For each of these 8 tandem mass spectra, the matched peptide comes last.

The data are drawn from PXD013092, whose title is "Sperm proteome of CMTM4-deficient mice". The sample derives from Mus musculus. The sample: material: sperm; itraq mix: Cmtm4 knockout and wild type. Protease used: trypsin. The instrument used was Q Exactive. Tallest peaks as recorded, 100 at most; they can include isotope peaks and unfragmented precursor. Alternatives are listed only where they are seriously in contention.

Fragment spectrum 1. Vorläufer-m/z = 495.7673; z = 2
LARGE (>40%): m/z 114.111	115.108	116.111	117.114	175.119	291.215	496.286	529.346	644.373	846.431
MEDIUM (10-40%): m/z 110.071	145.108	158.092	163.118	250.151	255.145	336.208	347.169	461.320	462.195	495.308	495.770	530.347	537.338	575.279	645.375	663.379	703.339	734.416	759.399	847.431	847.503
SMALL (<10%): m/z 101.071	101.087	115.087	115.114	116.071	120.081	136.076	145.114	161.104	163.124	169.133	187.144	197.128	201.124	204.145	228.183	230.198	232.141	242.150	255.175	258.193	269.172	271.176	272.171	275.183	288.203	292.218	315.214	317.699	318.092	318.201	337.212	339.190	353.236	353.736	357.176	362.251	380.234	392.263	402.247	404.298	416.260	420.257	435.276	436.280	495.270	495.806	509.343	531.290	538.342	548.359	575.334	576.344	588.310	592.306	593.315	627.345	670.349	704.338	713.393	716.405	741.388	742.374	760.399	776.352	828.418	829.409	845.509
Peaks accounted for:
101.07 → imm. Q
114.11 → tag reporter
115.11 → tag reporter
115.11 → tag reporter
116.11 → tag reporter
117.11 → tag reporter
145.11 → tag ion
158.09 → y(1)-NH3
175.12 → y(1)
204.15 → a(1)
232.14 → b(1)
271.18 → y(2)-NH3
288.20 → y(2)
347.17 → b(2)
357.18 → DLQ internal
416.26 → y(3)
462.20 → b(3)
495.77 → precursor^2+
529.35 → y(4)
530.35 → y(4) 13C
575.28 → b(4)
627.35 → y(5)-NH3
644.37 → y(5)
645.38 → y(5) 13C
703.34 → b(5)
704.34 → b(5) 13C
741.39 → y(6)-H2O
742.37 → y(6)-NH3
759.40 → y(6)
760.40 → y(6) 13C
Candidate: (+144.10)-SN(+0.98)DLQIR 99%
Modified residues: an iTRAQ 4-plex tag on the N-terminus and deamidation on N2
Species: Mus musculus

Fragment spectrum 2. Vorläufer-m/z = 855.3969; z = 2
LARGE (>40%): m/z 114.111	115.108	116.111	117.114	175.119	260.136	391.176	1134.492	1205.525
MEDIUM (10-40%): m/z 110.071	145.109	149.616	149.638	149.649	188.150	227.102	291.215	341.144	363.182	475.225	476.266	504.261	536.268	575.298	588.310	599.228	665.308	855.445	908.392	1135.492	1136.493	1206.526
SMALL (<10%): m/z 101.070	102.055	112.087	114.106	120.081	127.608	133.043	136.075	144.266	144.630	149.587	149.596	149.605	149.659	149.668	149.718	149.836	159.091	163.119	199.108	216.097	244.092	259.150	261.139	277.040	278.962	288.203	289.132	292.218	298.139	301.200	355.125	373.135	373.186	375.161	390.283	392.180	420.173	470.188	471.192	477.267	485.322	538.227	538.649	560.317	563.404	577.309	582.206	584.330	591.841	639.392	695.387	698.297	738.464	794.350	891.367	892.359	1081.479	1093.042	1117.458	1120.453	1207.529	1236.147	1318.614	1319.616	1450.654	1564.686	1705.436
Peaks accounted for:
102.06 → imm. E
112.09 → imm. R-NH3
114.11 → tag reporter
114.11 → tag reporter
115.11 → tag reporter
116.11 → tag reporter
117.11 → tag reporter
145.11 → tag ion
175.12 → y(1)
199.11 → PE-CO internal
216.10 → EN-CO internal
227.10 → PE internal
244.09 → EN internal
260.14 → b(1)
261.14 → b(1) 13C
289.13 → y(2)-NH3
298.14 → APE internal
341.14 → PEN internal
355.13 → ENE-H2O internal
363.18 → a(2)
373.14 → ENE internal
391.18 → b(2)
392.18 → b(2) 13C
420.17 → y(3)-NH3
470.19 → PENE internal
471.19 → PENE internal 13C
476.27 → a(3)
477.27 → a(3) 13C
504.26 → b(3)
536.27 → y(4)
575.30 → b(4)
599.23 → PENEE internal
665.31 → y(5)
698.30 → PENEEV internal
794.35 → y(6)
891.37 → y(7)-NH3
908.39 → y(7)
1117.46 → y(9)-NH3
1134.49 → y(9)
1135.49 → y(9) 13C
1136.49 → y(9) 13C2
1205.53 → y(10)
1206.53 → y(10) 13C
1207.53 → y(10) 13C2
1318.61 → y(11)
1319.62 → y(11) 13C
Candidate: (+144.10)-DMIAPENEEVMMR isolated at M+1 99%
Modified residues: an iTRAQ 4-plex tag on the N-terminus
Species: Mus musculus

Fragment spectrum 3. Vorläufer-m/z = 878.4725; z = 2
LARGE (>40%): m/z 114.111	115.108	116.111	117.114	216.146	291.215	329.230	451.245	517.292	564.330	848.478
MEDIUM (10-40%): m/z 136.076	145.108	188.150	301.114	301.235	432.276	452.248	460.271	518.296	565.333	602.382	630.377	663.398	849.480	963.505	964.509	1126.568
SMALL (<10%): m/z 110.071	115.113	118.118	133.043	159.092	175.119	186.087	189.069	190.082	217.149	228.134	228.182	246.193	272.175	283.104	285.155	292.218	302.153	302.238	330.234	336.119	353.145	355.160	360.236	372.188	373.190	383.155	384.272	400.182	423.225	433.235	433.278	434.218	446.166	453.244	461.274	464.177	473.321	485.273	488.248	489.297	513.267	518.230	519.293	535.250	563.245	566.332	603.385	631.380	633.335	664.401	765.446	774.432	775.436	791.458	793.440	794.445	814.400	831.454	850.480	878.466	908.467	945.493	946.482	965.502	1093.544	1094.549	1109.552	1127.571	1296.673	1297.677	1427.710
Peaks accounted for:
114.11 → tag reporter
115.11 → tag reporter
115.11 → tag reporter
116.11 → tag reporter
117.11 → tag reporter
118.12 → tag reporter 13C
133.04 → imm. C(cam)
136.08 → imm. Y
145.11 → tag ion
186.09 → GQ internal
188.15 → a(1)
189.07 → MG internal
216.15 → b(1)
217.15 → b(1) 13C
228.13 → QV internal
285.16 → GQV internal
291.22 → y(1)
292.22 → y(1) 13C
301.11 → N(+0.98)GQ internal
301.24 → a(2)
302.15 → LMG internal
302.24 → a(2) 13C
329.23 → b(2)
330.23 → b(2) 13C
336.12 → YN(+0.98)G internal
373.19 → VLC(+57.02) internal
400.18 → N(+0.98)GQV internal
432.28 → a(3)
433.24 → y(2)-H2O
433.28 → a(3) 13C
434.22 → y(2)-NH3
451.25 → y(2)
452.25 → y(2) 13C
460.27 → b(3)
461.27 → b(3) 13C
464.18 → YN(+0.98)GQ internal
489.30 → a(4)
517.29 → b(4)
518.30 → b(4) 13C
564.33 → y(3)
565.33 → y(3) 13C
566.33 → y(3) 13C2
602.38 → a(5)
603.39 → a(5) 13C
630.38 → b(5)
631.38 → b(5) 13C
663.40 → y(4)
664.40 → y(4) 13C
765.45 → a(6)
774.43 → y(5)-NH3
775.44 → y(5)-NH3 13C
791.46 → y(5)
793.44 → b(6)
794.45 → b(6) 13C
831.45 → y(6)-NH3
848.48 → y(6)
849.48 → y(6) 13C
850.48 → y(6) 13C2
908.47 → b(7)
946.48 → y(7)-NH3
963.51 → y(7)
964.51 → y(7) 13C
1093.54 → b(9)
1094.55 → b(9) 13C
1109.55 → y(8)-NH3
1126.57 → y(8)
1127.57 → y(8) 13C
1296.67 → y(10)
1297.68 → y(10) 13C
1427.71 → y(11)
Candidate: (+144.10)-ALMGLYN(+0.98)GQVLC(+57.02)K(+144.10) 99%
Modified residues: an iTRAQ 4-plex tag on the N-terminus, deamidation on N7, carbamidomethylation on C12 and an iTRAQ 4-plex tag on K13
Species: Mus musculus

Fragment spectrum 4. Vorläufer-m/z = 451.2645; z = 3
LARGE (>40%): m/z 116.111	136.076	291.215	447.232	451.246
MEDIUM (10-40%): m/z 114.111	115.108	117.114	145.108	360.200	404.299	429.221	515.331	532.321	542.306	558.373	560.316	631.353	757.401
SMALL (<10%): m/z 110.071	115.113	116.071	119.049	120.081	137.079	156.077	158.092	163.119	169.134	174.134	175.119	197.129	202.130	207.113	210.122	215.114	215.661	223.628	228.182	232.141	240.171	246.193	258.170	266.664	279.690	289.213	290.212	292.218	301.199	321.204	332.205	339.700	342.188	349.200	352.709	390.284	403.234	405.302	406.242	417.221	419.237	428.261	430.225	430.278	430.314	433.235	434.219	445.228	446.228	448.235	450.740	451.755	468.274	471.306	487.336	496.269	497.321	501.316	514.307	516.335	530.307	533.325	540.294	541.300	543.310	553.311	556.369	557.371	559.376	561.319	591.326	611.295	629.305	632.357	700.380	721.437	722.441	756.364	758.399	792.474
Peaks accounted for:
114.11 → tag reporter
115.11 → tag reporter
115.11 → tag reporter
116.11 → tag reporter
117.11 → tag reporter
136.08 → imm. Y
137.08 → imm. Y 13C
145.11 → tag ion
169.13 → T(-18.01)L-CO internal
197.13 → T(-18.01)L internal
232.14 → b(1)
279.69 → y(4)^2+
291.22 → y(1)
292.22 → y(1) 13C
332.21 → a(2)
342.19 → b(2)-H2O
352.71 → y(5)-NH3^2+
360.20 → b(2)
404.30 → y(2)
405.30 → y(2) 13C
419.24 → a(3)
429.22 → b(3)-H2O
430.23 → b(3)-H2O 13C
447.23 → b(3)
448.24 → b(3) 13C
487.34 → y(3)
532.32 → a(4)
533.33 → a(4) 13C
542.31 → b(4)-H2O
543.31 → b(4)-H2O 13C
558.37 → y(4)
559.38 → y(4) 13C
560.32 → b(4)
561.32 → b(4) 13C
631.35 → b(5)
632.36 → b(5) 13C
721.44 → y(5)
722.44 → y(5) 13C
792.47 → y(6)
Candidate: (+144.10)-SQSLAYAT(-18.01)LK(+144.10) 90%
Modified residues: an iTRAQ 4-plex tag on the N-terminus, dehydration on T8 and an iTRAQ 4-plex tag on K10

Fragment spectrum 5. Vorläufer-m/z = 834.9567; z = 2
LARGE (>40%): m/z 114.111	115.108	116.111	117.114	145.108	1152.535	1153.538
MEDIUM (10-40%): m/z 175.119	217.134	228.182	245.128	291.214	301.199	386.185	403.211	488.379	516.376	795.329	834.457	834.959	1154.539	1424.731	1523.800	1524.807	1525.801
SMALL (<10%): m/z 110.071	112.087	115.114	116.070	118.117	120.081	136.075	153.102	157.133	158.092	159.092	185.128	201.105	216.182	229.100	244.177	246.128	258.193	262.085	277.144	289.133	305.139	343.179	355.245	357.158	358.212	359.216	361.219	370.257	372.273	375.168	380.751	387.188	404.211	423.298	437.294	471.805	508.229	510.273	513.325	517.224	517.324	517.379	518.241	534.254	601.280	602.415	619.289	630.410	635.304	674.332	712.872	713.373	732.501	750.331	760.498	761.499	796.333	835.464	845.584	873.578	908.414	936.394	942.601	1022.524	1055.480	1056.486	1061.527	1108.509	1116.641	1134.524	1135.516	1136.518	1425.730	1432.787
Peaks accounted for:
112.09 → imm. R-NH3
114.11 → tag reporter
115.11 → tag reporter
115.11 → tag reporter
116.11 → tag reporter
117.11 → tag reporter
118.12 → tag reporter 13C
120.08 → imm. F
145.11 → tag ion
158.09 → y(1)-NH3
175.12 → y(1)
201.11 → MP-CO internal
216.18 → a(1)
217.13 → PF-CO internal
229.10 → MP internal
244.18 → b(1)
245.13 → PF internal
262.09 → C(+57.02)T internal
289.13 → y(2)-NH3
357.16 → IC(+57.02)T-H2O internal
358.21 → PFI internal
359.22 → PFI internal 13C
370.26 → K(+144.10)P internal
375.17 → IC(+57.02)T internal
386.19 → y(3)-NH3
387.19 → y(3)-NH3 13C
403.21 → y(3)
404.21 → y(3) 13C
437.29 → b(5)^2+
488.38 → a(2)
516.38 → b(2)
517.22 → y(4)-NH3
517.32 → K(+144.10)PF internal
517.38 → b(2) 13C
518.24 → PFIC(+57.02) internal
534.25 → y(4)
619.29 → PFIC(+57.02)T internal
630.41 → K(+144.10)PFI internal
635.30 → y(5)
712.87 → y(10)^2+
713.37 → y(10)^2+ 13C
732.50 → a(4)
750.33 → PFIC(+57.02)TM internal
760.50 → b(4)
761.50 → b(4) 13C
795.33 → y(6)
796.33 → y(6) 13C
834.46 → precursor^2+
834.96 → precursor^2+ 13C
835.46 → precursor^2+ 13C2
845.58 → a(5)
873.58 → b(5)
908.41 → y(7)
1055.48 → y(8)
1056.49 → y(8) 13C
1116.64 → b(7)-H2O
1134.52 → y(9)-H2O
1135.52 → y(9)-NH3
1136.52 → y(9)-NH3 13C
1152.54 → y(9)
1153.54 → y(9) 13C
1154.54 → y(9) 13C2
1424.73 → y(10)
1425.73 → y(10) 13C
Candidate: (+144.10)-VK(+144.10)PFIC(+57.02)TMPMR isolated at M+1 99%
Modified residues: an iTRAQ 4-plex tag on the N-terminus, an iTRAQ 4-plex tag on K2 and carbamidomethylation on C6
Species: Mus musculus

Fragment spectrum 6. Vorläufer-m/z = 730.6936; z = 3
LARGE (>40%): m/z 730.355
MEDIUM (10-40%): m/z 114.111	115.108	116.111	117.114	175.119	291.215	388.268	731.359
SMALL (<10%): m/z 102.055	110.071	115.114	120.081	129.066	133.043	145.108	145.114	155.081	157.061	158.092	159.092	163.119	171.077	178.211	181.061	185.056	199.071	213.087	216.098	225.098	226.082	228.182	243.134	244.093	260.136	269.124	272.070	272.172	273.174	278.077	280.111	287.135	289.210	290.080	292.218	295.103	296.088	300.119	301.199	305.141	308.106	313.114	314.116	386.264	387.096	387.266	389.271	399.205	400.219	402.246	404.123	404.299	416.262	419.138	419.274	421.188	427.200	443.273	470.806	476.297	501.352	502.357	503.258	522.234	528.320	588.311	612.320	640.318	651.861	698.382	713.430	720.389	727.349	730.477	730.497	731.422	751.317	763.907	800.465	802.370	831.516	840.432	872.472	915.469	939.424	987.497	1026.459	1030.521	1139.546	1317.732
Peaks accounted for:
102.06 → imm. E
110.07 → imm. H
114.11 → tag reporter
115.11 → tag reporter
115.11 → tag reporter
116.11 → tag reporter
117.11 → tag reporter
120.08 → imm. F
133.04 → imm. C(cam)
145.11 → tag ion
216.10 → a(2)
226.08 → b(2)-H2O
244.09 → b(2)
291.22 → y(1)
292.22 → y(1) 13C
300.12 → DSP internal
387.10 → b(3)-NH3
388.27 → y(2)
389.27 → y(2) 13C
404.12 → b(3)
421.19 → C(+57.02)FL internal
501.35 → y(3)
502.36 → y(3) 13C
503.26 → K(+144.10)DD internal
612.32 → SHK(+144.10)D internal
640.32 → HK(+144.10)DD internal
651.86 → y(9)^2+
713.43 → y(5)
720.39 → y(10)^2+
763.91 → y(11)^2+
800.47 → y(6)
1030.52 → y(8)
Candidate: NEC(+57.02)FLSHK(+144.10)DDSPDLPK(+144.10) 99%
Modified residues: carbamidomethylation on C3, an iTRAQ 4-plex tag on K8 and an iTRAQ 4-plex tag on K16
Species: Bos taurus

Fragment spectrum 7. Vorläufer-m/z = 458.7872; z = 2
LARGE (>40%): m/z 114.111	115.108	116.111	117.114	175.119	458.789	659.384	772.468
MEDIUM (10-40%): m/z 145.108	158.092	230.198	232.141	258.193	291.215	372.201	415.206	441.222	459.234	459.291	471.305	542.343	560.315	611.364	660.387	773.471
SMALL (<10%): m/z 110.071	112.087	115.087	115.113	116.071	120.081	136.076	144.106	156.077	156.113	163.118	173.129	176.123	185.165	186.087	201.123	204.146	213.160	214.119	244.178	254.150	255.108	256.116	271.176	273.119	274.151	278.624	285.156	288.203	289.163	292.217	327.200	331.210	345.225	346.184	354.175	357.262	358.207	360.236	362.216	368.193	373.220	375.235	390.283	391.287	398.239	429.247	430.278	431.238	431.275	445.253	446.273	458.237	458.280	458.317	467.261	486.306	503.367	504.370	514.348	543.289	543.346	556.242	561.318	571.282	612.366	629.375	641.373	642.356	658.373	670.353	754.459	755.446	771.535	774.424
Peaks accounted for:
112.09 → imm. R-NH3
114.11 → tag reporter
115.11 → tag reporter
115.11 → tag reporter
116.11 → tag reporter
117.11 → tag reporter
145.11 → tag ion
158.09 → y(1)-NH3
175.12 → y(1)
176.12 → y(1) 13C
230.20 → a(1)
255.11 → NAS-H2O internal
258.19 → b(1)
271.18 → y(2)-NH3
273.12 → NAS internal
285.16 → VNA internal
288.20 → y(2)
357.26 → b(2)
358.21 → y(3)-NH3
375.24 → y(3)
429.25 → y(4)-NH3
446.27 → y(4)
458.79 → precursor^2+
459.29 → precursor^2+ 13C
471.31 → b(3)
514.35 → a(4)
542.34 → b(4)
543.29 → y(5)-NH3
543.35 → b(4) 13C
560.32 → y(5)
561.32 → y(5) 13C
611.36 → b(5)-H2O
612.37 → b(5)-H2O 13C
629.38 → b(5)
641.37 → y(6)-H2O
642.36 → y(6)-NH3
659.38 → y(6)
660.39 → y(6) 13C
Candidate: (+144.10)-LVNASLR 99%
Modified residues: an iTRAQ 4-plex tag on the N-terminus
Species: Mus musculus

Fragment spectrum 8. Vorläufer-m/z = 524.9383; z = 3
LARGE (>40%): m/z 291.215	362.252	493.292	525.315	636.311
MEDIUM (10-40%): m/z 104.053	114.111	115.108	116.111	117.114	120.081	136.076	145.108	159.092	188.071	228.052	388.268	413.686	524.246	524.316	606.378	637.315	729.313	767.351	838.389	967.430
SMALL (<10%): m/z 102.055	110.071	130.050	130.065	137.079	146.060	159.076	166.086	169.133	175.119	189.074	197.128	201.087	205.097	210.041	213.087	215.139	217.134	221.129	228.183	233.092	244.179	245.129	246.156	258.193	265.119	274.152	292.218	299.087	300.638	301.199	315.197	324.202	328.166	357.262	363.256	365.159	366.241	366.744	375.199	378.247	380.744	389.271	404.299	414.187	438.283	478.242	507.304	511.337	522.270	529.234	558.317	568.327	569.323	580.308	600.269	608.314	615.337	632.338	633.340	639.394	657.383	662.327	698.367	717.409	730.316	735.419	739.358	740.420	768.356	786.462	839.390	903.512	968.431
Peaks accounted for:
102.06 → imm. E
104.05 → imm. M
114.11 → tag reporter
115.11 → tag reporter
116.11 → tag reporter
117.11 → tag reporter
120.08 → imm. F
145.11 → tag ion
201.09 → AE internal
246.16 → a(1)
274.15 → b(1)
291.22 → y(1)
292.22 → y(1) 13C
362.25 → y(2)
363.26 → y(2) 13C
375.20 → b(2)
493.29 → y(3)
522.27 → b(3)
606.38 → y(4)
608.31 → a(4)
636.31 → b(4)
637.32 → b(4) 13C
717.41 → y(5)-H2O
735.42 → y(5)
739.36 → a(5)
767.35 → b(5)
768.36 → b(5) 13C
838.39 → b(6)
839.39 → b(6) 13C
967.43 → b(7)
968.43 → b(7) 13C
Candidate: (+144.10)-ETFNMAEIMAK(+144.10) 99%
Modified residues: an iTRAQ 4-plex tag on the N-terminus and an iTRAQ 4-plex tag on K11
Species: Mus musculus